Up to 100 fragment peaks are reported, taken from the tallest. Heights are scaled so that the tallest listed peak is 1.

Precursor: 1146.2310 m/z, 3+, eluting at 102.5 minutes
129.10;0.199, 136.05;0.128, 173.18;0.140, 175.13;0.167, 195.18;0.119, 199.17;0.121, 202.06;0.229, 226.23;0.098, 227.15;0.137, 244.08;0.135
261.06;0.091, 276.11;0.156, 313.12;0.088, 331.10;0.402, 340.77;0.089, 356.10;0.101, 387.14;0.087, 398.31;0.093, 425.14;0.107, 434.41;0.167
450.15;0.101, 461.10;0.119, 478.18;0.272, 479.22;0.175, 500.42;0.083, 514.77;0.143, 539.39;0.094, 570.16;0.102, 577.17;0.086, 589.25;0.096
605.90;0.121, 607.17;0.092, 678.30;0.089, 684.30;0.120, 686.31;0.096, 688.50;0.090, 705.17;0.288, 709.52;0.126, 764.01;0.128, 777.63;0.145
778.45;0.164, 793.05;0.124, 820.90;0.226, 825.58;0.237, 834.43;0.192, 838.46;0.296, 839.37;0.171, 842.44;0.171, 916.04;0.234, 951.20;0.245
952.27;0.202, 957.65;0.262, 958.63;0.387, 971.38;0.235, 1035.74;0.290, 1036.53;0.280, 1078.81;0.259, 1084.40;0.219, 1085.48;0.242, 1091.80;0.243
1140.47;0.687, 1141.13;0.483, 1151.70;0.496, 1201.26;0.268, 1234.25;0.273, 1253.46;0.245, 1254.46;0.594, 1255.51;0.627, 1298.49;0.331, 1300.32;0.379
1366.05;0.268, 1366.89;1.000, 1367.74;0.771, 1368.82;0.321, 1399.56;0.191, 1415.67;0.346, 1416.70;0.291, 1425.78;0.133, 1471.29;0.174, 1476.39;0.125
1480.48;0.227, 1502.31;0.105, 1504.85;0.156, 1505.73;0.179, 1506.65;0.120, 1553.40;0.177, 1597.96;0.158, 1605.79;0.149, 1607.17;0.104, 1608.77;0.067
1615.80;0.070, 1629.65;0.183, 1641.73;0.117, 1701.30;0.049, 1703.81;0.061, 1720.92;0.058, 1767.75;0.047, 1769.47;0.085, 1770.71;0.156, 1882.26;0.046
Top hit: NSEFQVHEIVSHFLYTHLCAEIFNVTTTR isolated at M+1 [0.90]
PTMs: none
Chemical formula: C155H231N41O46S
Calculated monoisotopic mass: 3434.6718 Da
Explained intensity: 34%
Observed mass: 3435.671 Da (M+1 peak)
Peak identities: 136.05: immonium Y | 175.13: y1 | 202.06: b2 | 276.11: y2 | 313.12: b3-H2O | 331.10: b3 | 450.15: a4 | 461.10: b4-NH3 or y4-NH3 | 478.18: y4 or b4 | 577.17: y5 | 589.25: b5-NH3 | 705.17: b6 | 834.43: b14²⁺ | 838.46: y7 | 839.37: y7 M+1 | 842.44: b7 | 916.04: b15²⁺ or b23³⁺ | 957.65: b16-H2O²⁺ | 971.38: b8 | 1084.40: b9 | 1091.80: b18²⁺ | 1151.70: y10 | 1234.25: b21-H2O²⁺ | 1254.46: y11 | 1366.05: y23²⁺ | 1415.67: y24²⁺ | 1504.85: y13 | 1505.73: y13 M+1 | 1553.40: y26²⁺ | 1605.79: y14 | 1608.77: y27-H2O²⁺

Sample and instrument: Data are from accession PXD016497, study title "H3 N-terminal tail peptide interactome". The sample was obtained from Xenopus laevis. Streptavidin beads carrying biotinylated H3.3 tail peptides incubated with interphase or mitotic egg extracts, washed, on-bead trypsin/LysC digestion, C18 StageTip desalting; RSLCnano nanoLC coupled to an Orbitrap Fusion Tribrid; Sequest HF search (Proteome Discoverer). Recorded for this sample: material: egg extract; extract: biotinylated H3.3 N-terminal tail peptide pull-down, streptavidin beads. Enzyme used for proteolysis: trypsin. Tandem mass spectra were obtained by HCD. MS2 resolution: low (0.5 m/z tolerance).